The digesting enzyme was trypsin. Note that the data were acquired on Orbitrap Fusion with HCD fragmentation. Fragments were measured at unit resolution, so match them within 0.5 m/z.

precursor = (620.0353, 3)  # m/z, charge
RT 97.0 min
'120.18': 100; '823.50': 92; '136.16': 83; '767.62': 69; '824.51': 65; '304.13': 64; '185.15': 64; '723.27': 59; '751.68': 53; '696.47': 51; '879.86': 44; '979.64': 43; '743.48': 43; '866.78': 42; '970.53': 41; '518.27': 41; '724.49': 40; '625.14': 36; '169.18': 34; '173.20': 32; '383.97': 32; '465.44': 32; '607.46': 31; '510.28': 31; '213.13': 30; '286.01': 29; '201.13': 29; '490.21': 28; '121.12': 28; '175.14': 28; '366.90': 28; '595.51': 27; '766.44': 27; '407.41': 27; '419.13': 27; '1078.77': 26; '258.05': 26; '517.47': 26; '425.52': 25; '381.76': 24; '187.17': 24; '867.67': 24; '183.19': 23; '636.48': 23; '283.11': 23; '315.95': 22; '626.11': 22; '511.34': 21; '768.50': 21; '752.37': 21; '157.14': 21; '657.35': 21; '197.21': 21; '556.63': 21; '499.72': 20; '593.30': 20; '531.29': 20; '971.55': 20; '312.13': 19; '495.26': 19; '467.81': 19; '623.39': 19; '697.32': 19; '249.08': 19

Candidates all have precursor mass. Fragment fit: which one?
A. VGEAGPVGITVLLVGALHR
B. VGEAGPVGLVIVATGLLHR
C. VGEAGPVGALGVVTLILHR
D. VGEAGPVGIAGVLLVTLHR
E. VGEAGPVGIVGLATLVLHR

B = VGEAGPVGLVIVATGLLHR.

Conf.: 0.99
Marked peaks: y(1)+ = 175.14, y(2)+ = 312.13, y(3)+ = 425.52, y(5)+ = 595.51, y(6)+ = 696.47, y(7)+ = 767.62, y(8)+ = 866.78, y(9)+ = 979.64, y(10)+ = 1078.77, y(12)++ = 625.14, y(14)++ = 723.27, y(15)++ = 751.68, b(2)+ = 157.14, y(3)-H2O+ = 407.41, y(18)++ or b(10)+ = 879.86, y(6)+ M+1 = 697.32, y(7)+ M+1 = 768.50, y(8)+ M+1 = 867.67